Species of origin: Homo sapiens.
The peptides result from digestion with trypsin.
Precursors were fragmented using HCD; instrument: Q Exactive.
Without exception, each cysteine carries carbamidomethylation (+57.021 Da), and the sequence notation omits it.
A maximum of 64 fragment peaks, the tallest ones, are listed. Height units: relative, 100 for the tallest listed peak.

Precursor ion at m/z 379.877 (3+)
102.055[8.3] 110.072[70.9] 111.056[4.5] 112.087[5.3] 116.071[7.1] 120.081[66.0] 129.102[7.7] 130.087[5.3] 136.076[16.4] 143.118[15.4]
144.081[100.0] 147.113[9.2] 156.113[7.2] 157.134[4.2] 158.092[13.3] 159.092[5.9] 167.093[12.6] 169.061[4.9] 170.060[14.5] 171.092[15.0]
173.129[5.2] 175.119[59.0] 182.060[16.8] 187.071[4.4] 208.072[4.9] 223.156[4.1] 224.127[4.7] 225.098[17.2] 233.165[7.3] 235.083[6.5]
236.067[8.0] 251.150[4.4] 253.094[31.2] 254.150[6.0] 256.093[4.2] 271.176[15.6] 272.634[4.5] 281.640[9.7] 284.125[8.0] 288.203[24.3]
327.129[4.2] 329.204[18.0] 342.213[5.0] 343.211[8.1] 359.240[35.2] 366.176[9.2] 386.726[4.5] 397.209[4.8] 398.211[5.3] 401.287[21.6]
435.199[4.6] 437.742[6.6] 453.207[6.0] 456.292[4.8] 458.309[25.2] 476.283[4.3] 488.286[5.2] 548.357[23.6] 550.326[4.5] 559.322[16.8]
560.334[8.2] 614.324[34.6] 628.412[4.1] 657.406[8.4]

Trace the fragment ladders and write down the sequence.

From precursor m/z 379.877 and charge 3+, the neutral mass comes to 1136.609 Da.

y series, read from the C-terminus, starting from water plus a proton (19.018):
y1 175.119: +156.101 = R
y2 288.203: +113.084 = L/I
y3 401.287: +113.084 = L/I
y4 548.357: +147.070 = F
Whole peptide (MH+) minus the last y ion: 589.26 = an unassigned stretch

b fragments, read from the N-terminus, starting with one proton (1.007):
b2 253.094: +252.087 = possibly D + H (order not shown)
b3 366.176: +113.082 = L/I
b4 453.207: +87.031 = S

The complement of y 548.357 lies 137.06 from b 453.207: H

So far the sequence reads <252.087>LSHFLLR, with masses in place of the unread parts. Read L as L or I.

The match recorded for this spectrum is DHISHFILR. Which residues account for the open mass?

252.087 Da is DH, whose residues add up to 252.086.
Calculated mass 1136.609 Da; observed 1136.609 Da.

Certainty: almost certain, 99%
Annotated peaks: 175.119: y1, 288.203: y2, 401.287: y3, 548.357: y4, 343.211: y5^2, 386.726: y6^2, 253.094: b2, 366.176: b3, 453.207: b4, 158.092: y1-NH3, 271.176: y2-NH3, 235.083: b2-H2O, 435.199: b4-H2O, 225.098: a2, 223.156: internal-HI-CO, 251.150: internal-HI, 110.072: immonium H, 112.087: immonium R-NH3, 120.081: immonium F